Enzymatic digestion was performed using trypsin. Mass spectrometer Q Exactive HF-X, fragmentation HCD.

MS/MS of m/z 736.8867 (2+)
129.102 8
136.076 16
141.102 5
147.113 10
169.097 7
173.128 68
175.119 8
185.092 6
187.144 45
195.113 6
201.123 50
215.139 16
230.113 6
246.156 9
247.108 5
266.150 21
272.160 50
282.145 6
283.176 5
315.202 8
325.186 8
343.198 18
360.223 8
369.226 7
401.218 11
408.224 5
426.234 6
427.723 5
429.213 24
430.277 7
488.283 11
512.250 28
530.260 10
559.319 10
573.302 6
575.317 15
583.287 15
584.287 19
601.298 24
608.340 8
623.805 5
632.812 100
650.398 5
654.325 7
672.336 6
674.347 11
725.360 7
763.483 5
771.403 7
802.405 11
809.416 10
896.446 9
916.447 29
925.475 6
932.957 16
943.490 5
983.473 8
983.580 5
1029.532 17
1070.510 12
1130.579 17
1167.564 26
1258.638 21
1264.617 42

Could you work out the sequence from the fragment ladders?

The uncharged mass of the precursor at m/z 736.8867 (2+) is 1471.759 Da.

y series, read from the C-terminus, beginning at water plus a proton (19.018):
y1 175.119: +156.101 = R
y2 246.156: +71.037 = A
y4 430.277: +184.121 = a gap (could be A + L/I, in either order)
y5 559.319: +129.042 = E
y6 674.347: +115.028 = D
y7 802.405: +128.058 = Q
y8 916.447: +114.042 = N
y9 1029.532: +113.085 = L/I
y10 1130.579: +101.047 = T
y(n) 1258.638: +128.059 = a gap (could be Q, or A + G, in either order)
Difference between MH+ and the last y ion: 214.13 = a gap (could be L/I + T, in either order)

From a start of one proton (1.007), the b ions read from the N-terminal end:
b2 215.139: +214.132 = a gap (could be L/I + T, in either order)
b3 272.160: +57.021 = G
b4 343.198: +71.038 = A

Sequence with mass gaps: {214.132}GATLNQDE{184.121}AR. Read L as L or I.

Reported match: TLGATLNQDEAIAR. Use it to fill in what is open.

TL accounts for the 214.132 gap (calc. 214.132).
AI accounts for the 184.121 gap (calc. 184.121).
Its calculated mass is 1471.763 Da, and the precursor gives 1471.759.

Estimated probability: 0.99
Annotation: 175.119 (y(1)), 187.144 (a(2)), 215.139 (b(2)), 230.113 (int(GAT)), 246.156 (y(2)), 272.160 (b(3)), 315.202 (a(4)), 325.186 (b(4)-H2O), 343.198 (b(4)), 426.234 (b(5)-H2O), 430.277 (y(4)), 559.319 (y(5)), 674.347 (y(6)), 802.405 (y(7)), 896.446 (b(9)-H2O), 916.447 (y(8)), 1029.532 (y(9)), 1130.579 (y(10)), 1258.638 (y(12))
Likely interfering peptide: TVAAPPAYTAPPSSSAYSGAGGVK, 3+, precursor 736.37. Ions: 147.113 (y(1)), 201.123 (b(2)), 360.223 (y(4)), 488.283 (y(6)), 575.317 (y(7)), 608.340 (b(7)), 771.403 (b(8)), 809.416 (y(9)), 943.490 (b(10)), 983.473 (y(11)), 1070.510 (y(12)), 1167.564 (y(13)), 1264.617 (y(14))